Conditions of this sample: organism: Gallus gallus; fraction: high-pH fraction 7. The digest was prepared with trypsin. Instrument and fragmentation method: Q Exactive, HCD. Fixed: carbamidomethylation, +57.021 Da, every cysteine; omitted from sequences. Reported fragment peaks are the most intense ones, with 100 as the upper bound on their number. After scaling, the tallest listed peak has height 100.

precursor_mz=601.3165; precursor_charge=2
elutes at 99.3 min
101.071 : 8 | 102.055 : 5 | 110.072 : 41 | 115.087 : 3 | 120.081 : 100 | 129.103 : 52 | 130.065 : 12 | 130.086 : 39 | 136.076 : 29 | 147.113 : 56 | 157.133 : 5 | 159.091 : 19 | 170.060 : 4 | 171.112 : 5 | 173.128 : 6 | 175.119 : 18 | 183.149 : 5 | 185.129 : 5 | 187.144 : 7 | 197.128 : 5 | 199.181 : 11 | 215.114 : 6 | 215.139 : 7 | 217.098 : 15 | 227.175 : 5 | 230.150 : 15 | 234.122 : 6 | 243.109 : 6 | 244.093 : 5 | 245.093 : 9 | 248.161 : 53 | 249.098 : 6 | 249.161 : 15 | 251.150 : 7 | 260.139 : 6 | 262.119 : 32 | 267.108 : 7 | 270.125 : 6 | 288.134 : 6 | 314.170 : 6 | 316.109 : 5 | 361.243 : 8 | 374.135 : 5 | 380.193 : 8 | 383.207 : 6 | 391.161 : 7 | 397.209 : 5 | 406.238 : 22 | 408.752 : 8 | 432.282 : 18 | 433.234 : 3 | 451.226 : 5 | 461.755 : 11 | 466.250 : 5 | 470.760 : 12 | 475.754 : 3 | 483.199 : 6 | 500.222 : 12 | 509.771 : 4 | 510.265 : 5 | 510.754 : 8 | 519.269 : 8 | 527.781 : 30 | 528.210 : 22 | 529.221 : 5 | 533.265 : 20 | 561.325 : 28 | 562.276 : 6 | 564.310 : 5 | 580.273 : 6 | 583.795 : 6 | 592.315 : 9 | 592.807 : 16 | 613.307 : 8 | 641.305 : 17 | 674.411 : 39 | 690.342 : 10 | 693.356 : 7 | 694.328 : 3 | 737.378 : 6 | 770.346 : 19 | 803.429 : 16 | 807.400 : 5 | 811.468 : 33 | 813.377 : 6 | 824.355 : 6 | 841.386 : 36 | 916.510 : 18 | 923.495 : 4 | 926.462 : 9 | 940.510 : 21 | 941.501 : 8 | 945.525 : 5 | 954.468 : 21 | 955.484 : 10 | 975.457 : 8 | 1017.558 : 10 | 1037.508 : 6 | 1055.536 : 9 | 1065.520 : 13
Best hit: FNEHIEALTK, 0.99
Modifications: none
Precursor error: +3.8 ppm
Matched intensity: 64%
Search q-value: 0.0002
Measured neutral mass: 1200.618 Da
Peak assignments: y1 147.113, y2 248.161, y3 361.243, y4 432.282, y5 561.325, y6 674.411, y7 811.468, y7^2 406.238, y8 940.510, y8^2 470.760, y9^2 527.781, b2 262.119, b3 391.161, b5 641.305, b6 770.346, b7 841.386, b8 954.468, y1-H2O 129.103, y1-NH3 130.086, y2-H2O 230.150, y8-H2O^2 461.755, y9-NH3^2 519.269, b2-NH3 245.093, b3-NH3 374.135, b7-NH3 824.355, b9-H2O 1037.508, a2 234.122, a5 613.307, prec-H2O^2 592.315, prec-NH3^2 592.807, internal AL-CO 157.133, internal AL 185.129, internal LT-CO 187.144, internal LT-H2O 197.128, internal LT 215.139, internal NE 244.093, internal EH-H2O 249.098, internal HI 251.150, internal EH 267.108, internal IEA 314.170, internal EHI 380.193, Imm-E 102.055, Imm-H 110.072, Imm-F 120.081